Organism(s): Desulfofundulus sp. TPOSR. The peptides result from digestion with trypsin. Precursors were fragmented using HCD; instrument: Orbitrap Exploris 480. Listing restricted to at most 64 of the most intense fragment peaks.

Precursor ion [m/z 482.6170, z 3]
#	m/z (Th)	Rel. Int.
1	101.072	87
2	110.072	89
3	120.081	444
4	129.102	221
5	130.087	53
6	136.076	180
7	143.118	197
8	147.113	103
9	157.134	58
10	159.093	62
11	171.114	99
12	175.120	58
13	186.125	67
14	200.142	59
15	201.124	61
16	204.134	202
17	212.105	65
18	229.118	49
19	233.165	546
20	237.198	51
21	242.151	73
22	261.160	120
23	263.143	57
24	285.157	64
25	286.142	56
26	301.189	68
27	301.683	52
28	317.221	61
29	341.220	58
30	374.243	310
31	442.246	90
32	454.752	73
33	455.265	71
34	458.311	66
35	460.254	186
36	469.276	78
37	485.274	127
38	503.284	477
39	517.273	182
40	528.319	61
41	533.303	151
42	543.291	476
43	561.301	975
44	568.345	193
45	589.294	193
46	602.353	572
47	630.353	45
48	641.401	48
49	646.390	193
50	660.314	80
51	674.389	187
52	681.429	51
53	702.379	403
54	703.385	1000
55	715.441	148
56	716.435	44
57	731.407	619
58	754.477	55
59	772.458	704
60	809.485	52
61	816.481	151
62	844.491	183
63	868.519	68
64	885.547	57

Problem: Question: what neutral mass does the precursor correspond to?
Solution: Computed: 1444.829 Da. Method: (m/z − 1.00728) × 3.

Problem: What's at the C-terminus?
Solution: Lysine (K)

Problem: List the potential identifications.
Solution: LIFIDEIDILGGK
Estimated confidence: firm

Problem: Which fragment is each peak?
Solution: 120.081 imm. F, 129.102 y1-H2O, 130.087 y1-NH3, 147.113 y1, 186.125 y2-H2O, 204.134 y2, 261.160 y3, 301.683 y6(2+), 341.220 internal-ILGG, 374.243 b3, 602.353 b5, 715.441 y7, 731.407 b6, 844.491 b7